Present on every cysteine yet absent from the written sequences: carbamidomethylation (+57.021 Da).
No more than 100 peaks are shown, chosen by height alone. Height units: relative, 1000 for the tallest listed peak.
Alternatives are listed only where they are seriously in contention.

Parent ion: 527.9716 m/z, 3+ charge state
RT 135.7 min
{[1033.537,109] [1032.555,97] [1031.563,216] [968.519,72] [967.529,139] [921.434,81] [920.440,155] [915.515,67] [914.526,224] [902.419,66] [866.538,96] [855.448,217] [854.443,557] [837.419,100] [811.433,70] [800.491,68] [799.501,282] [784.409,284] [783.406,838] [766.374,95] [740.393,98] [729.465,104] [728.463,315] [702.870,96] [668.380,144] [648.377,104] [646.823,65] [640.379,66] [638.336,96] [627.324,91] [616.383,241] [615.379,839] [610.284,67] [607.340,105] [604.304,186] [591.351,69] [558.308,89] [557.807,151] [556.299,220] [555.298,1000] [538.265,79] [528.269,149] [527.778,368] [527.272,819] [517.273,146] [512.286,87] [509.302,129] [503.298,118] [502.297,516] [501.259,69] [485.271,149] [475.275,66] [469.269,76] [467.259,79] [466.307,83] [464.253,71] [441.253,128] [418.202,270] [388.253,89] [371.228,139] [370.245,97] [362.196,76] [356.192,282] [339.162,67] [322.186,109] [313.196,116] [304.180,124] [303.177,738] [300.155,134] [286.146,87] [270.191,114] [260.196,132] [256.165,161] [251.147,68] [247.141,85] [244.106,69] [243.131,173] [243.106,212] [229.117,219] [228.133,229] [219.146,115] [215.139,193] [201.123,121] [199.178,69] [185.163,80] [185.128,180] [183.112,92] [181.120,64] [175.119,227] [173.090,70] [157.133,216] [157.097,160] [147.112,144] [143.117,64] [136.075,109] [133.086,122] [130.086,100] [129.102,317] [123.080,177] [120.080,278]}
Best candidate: [+43.0058]-LRQNLDALLNQLK - 0.99
Elemental formula: C68H120N22O21; Theoretical neutral mass: 1580.8998 Da; Error: -4.3 ppm; Explained intensity: 53%; Cleavages seen: 12 of 12; Organism: Homo sapiens; Order taken from the database: none
Ion assignments: 129.10 a1 | 130.09 y1-17 | 147.11 y1 | 157.10 b1 | 157.13 int(AL-28) | 185.13 int(AL) | 201.12 int(LD-28) | 228.13 int(NL) | 229.12 int(LD) | 243.11 int(QN) | 260.20 y2 | 300.16 int(LDA) | 313.20 b2 | 356.19 int(QNL) | 370.25 y3-18 | 371.23 y3-17 | 388.25 y3 | 441.25 b3 | 485.27 y4-17 | 502.30 y4 | 503.30 y4 M+1 | 538.27 b4-17 | 555.30 b4 | 556.30 b4 M+1 | 615.38 y5 | 616.38 y5 M+1 | 668.38 b5 | 728.46 y6 | 729.47 y6 M+1 | 766.37 b6-17 | 783.41 b6 | 784.41 b6 M+1 | 799.50 y7 | 837.42 b7-17 | 854.44 b7 | 855.45 b7 M+1 | 914.53 y8 | 967.53 b8

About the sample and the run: The sample was taken from Homo sapiens. Sample details: run type: fraction series; strain: HEK293; material: cells; dose: 1 mg peptide; fraction: 04. Digestion: trypsin. Fragmentation by HCD.